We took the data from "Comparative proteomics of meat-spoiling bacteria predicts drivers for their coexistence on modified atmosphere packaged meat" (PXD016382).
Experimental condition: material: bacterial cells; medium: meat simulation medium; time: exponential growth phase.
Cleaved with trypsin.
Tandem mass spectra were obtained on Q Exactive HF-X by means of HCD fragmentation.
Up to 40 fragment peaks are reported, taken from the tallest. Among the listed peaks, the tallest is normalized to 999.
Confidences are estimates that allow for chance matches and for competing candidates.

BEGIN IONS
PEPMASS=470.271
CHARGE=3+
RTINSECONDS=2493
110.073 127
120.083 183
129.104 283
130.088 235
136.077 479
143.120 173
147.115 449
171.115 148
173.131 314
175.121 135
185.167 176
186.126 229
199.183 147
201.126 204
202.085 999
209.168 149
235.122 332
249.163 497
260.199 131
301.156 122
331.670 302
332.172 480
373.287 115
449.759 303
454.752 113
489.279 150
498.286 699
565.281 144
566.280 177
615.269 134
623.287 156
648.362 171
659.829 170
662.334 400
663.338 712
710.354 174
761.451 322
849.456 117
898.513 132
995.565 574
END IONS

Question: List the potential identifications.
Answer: ISNVPHSSVDLLK
Estimated confidence: 99%

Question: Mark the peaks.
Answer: 498.286 -> y9^2; 995.565 -> y9; 147.115 -> y1; 761.451 -> y7; 173.131 -> a2; 449.759 -> y8^2; 129.104 -> y1-H2O; 130.088 -> y1-NH3; 201.126 -> b2; 648.362 -> y12^2; 623.287 -> internal-PHSSVD; 489.279 -> y9-H2O^2; 898.513 -> y8; 260.199 -> y2; 110.073 -> immonium H; 301.156 -> internal-SNV; 373.287 -> y3

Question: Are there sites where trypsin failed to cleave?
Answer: Count: 0.

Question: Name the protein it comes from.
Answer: Exodeoxyribonuclease V subunit gamma (KIJ07_04115, A0ABS7V2L2, Leuconostoc gelidum), residues 720 to 732; the same sequence is also encoded elsewhere (other genes: 1).

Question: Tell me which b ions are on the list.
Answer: b2.